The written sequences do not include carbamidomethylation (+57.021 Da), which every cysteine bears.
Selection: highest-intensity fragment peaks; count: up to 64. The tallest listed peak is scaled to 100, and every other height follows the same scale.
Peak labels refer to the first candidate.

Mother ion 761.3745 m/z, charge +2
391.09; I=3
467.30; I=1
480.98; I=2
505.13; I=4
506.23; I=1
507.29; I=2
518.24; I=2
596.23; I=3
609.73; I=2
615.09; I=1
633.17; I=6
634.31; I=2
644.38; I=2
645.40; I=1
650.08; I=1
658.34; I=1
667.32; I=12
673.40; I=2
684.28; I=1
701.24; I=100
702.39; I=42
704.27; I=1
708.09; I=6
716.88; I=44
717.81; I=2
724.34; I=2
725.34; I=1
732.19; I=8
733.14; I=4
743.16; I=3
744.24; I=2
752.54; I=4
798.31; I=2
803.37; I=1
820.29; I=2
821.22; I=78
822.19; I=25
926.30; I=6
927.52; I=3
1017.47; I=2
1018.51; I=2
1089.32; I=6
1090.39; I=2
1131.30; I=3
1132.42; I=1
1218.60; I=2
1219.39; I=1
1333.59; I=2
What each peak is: [(596.23, "y5"), (821.22, "y7"), (1017.47, "y9"), (1131.30, "y10"), (644.38, "y11^2"), (391.09, "b3"), (505.13, "b4"), (701.24, "b6"), (798.31, "b7"), (926.30, "b8"), (1089.32, "b9"), (667.32, "b11^2"), (716.88, "b12^2"), (506.23, "b4 iso1"), (702.39, "b6 iso1"), (822.19, "y7 iso1"), (1018.51, "y9 iso1"), (1090.39, "b9 iso1"), (1132.42, "y10 iso1")]
Rank 1: SFRNPVPQYEDVA
Confidence: 0.99
PTMs: none; Molecular formula: C68H100N18O22; Calculated monoisotopic mass: 1520.7260 Da; Intensity explained: 84%; Backbone bonds with an ion: 9 of 12; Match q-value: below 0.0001; From protein: Low-affinity putrescine importer PlaP (plaP, P0AA48); Residues: 440-452; Organism: Escherichia coli; Residues the ladder does not order: S1-F2, P5-V6, E10-D11

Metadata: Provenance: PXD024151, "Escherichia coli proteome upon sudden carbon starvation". Taxonomy: Escherichia coli. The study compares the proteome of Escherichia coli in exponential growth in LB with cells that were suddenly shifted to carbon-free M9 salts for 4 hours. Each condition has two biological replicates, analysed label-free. The sample: material: cells. Protease for the digest: trypsin. Spectra from LTQ Orbitrap Elite, fragmentation method CID. Low-resolution MS/MS; allow 0.5 m/z on fragment masses.